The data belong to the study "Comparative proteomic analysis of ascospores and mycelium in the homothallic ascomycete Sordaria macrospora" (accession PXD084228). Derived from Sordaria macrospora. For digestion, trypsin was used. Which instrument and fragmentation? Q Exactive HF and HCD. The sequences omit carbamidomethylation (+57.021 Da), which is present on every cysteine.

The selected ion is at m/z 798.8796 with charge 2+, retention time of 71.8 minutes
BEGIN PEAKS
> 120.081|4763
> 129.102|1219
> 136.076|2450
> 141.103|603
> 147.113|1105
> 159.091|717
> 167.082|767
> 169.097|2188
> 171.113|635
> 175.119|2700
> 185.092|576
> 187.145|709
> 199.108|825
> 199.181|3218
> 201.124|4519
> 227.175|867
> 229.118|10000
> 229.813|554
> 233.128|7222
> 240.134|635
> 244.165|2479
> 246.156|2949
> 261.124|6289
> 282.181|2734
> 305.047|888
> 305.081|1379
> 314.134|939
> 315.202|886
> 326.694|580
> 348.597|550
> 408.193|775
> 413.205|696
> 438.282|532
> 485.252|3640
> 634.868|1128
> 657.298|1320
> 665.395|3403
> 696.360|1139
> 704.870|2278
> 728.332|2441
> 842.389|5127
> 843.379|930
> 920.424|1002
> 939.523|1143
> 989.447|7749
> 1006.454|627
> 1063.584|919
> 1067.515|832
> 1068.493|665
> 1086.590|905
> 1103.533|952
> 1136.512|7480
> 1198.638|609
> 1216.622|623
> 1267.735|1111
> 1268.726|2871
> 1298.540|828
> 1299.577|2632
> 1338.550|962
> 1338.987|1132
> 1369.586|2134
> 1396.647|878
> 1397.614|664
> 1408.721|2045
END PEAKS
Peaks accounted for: y1 +R at 175.119, y3 +FY at 485.252, y5 +GD at 657.298, y6 +A at 728.332, y7 +N at 842.389, y8 +F at 989.447, y9 +F at 1136.512, y10 +Y at 1299.577, y11 +P at 1396.647, b2 +IS at 201.124, internal PYF at 408.193, F immonium at 120.081, Y immonium at 136.076
Match: ISPYFFNAGDFYR
How sure: secure
Competing matches: none in contention
Mods: none | Molecular formula: C78H101N17O20 | Calculated monoisotopic mass: 1595.7409 Da | Matched intensity: 36% | Observed mass: 1595.745 Da | Order taken from the database: I1-S2, G9-D10, F11-Y12